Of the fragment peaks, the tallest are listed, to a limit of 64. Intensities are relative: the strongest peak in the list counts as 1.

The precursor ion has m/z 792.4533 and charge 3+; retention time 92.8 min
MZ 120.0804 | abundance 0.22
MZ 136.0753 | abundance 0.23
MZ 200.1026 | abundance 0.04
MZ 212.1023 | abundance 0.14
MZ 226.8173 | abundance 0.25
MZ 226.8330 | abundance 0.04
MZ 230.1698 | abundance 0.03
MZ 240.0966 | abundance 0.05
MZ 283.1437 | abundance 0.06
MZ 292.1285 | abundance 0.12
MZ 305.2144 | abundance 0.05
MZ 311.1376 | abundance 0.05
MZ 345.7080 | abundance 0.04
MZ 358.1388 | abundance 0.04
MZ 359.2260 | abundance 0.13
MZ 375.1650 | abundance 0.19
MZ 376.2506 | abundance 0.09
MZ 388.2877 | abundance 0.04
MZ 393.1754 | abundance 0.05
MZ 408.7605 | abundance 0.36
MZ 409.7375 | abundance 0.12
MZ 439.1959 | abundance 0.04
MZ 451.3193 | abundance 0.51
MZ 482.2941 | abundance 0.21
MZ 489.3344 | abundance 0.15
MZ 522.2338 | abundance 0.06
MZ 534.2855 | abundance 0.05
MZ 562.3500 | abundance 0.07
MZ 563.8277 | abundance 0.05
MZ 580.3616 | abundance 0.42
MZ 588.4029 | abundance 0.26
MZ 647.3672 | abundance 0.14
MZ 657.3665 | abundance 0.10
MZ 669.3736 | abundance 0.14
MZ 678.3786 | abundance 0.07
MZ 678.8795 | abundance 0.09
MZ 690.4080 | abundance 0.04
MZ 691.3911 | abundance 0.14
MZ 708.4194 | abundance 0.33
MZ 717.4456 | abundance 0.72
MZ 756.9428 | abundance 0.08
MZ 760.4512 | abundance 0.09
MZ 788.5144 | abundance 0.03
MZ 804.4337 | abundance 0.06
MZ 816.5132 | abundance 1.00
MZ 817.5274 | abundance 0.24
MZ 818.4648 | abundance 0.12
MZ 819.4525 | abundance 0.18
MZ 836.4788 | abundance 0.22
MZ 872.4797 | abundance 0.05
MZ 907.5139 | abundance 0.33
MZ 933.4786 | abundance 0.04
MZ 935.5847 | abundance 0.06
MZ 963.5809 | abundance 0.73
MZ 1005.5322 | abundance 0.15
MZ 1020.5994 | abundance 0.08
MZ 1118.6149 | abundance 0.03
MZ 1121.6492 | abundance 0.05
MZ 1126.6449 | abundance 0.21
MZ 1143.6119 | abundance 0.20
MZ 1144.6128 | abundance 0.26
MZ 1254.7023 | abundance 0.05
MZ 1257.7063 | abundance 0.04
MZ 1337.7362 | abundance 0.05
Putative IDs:
1. [+304.2071]-ALVEVFYQTLAQQEK[+304.2071], secure, 99%
Molecular formula: C97[13C]14H177N21[15N]4O31
Theoretical neutral mass: 2374.3393 Da
Matched intensity: 68%
Bonds covered: 14 of 14
Protein: LysR family transcriptional regulator (B9G79_13235, A0A1Z3NAF6)
Fragment annotation:
451.3193 → y1
580.3616 → y2
708.4194 → y3
836.4788 → y4
907.5139 → y5
1020.5994 → y6
1121.6492 → y7
376.2506 → b1
489.3344 → b2
588.4029 → b3
717.4456 → b4
816.5132 → b5
963.5809 → b6
1126.6449 → b7
1254.7023 → b8
562.3500 → y2-H2O
690.4080 → y3-H2O
691.3911 → y3-NH3
345.7080 → y3-H2O^2
818.4648 → y4-H2O
819.4525 → y4-NH3
409.7375 → y4-H2O^2
1337.7362 → b9-H2O
788.5144 → a5
935.5847 → a6
200.1026 → AQ internal
283.1437 → FY-CO internal
292.1285 → YQ internal
311.1376 → FY internal
375.1650 → YQT-H2O internal
393.1754 → YQT internal
439.1959 → FYQ internal
120.0804 → Imm-F
136.0753 → Imm-Y
305.2144 → tag ion

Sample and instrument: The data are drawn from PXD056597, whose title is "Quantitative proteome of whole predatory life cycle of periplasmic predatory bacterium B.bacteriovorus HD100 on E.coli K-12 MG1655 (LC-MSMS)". Taxon: Bdellovibrio bacteriovorus HD100. Sample details: strain: HD100 and K-12 MG1655; material: cell pellet; genotype: wild type; medium: Ca/HEPES buffer. Protease: trypsin. Data were collected on Orbitrap Fusion Lumos.